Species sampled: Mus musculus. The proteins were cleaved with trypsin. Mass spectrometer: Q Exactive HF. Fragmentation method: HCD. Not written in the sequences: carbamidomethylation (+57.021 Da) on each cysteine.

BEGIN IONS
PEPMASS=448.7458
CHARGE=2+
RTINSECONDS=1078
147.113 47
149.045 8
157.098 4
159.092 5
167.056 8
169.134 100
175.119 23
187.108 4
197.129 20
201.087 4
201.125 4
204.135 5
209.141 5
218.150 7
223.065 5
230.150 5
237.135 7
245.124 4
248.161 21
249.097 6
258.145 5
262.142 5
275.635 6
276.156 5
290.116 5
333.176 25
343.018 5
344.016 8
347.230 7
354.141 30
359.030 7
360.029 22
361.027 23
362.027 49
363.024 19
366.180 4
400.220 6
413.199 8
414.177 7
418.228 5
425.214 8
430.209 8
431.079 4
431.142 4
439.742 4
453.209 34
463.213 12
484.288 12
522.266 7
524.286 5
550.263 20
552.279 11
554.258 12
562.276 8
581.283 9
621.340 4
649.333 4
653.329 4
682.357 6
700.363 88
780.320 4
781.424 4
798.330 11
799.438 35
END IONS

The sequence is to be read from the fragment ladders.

The precursor m/z of 448.7458 at charge 2+ translates to a neutral mass of 895.477 Da.

y ladder (C-terminus first), start = water + proton (19.018):
y1 147.113: +128.095 = K
y2 248.161: +101.048 = T
y3 347.230: +99.069 = V
y4 484.288: +137.058 = H
y6 700.363: +216.075 = a gap, perhaps D + T, or E + S
y7 799.438: +99.075 = V
From: last y ion; to: whole peptide (MH+); difference: 97.05 = P

For the b series, read from the N-terminus and start from a proton (1.007):
b2 197.129: +196.122 = a gap, perhaps P + V
b4 413.199: +216.070 = a gap, perhaps D + T, or E + S
b5 550.263: +137.064 = H
b6 649.333: +99.070 = V
Last b -> MH+ - H2O (whole peptide): 229.14 = a gap, perhaps K + T

Combined: PV[216.070]HVTK. These steps give only the mass of each gap.

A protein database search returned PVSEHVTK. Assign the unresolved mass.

SE weighs 216.075, for the gap of 216.070.
The whole peptide comes to 895.476 Da, against 895.477 measured.

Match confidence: 0.99
Explained peaks: y1 = 147.113, a2 = 169.134, int(VS) = 187.108, b2 = 197.129, int(VT) = 201.125, int(HV-CO) = 209.141, y2-H2O = 230.150, int(HV) = 237.135, y2 = 248.161, b5 2+ = 275.635, y3 = 347.230, int(SEH) = 354.141, int(EHV) = 366.180, y7 2+ = 400.220, b4 = 413.199, precursor-H2O 2+ = 439.742, int(VSEH) = 453.209, y4 = 484.288, a5 = 522.266, b5 = 550.263, a6 = 621.340, b6 = 649.333, y6-H2O = 682.357, y6 = 700.363, y7-H2O = 781.424, y7 = 799.438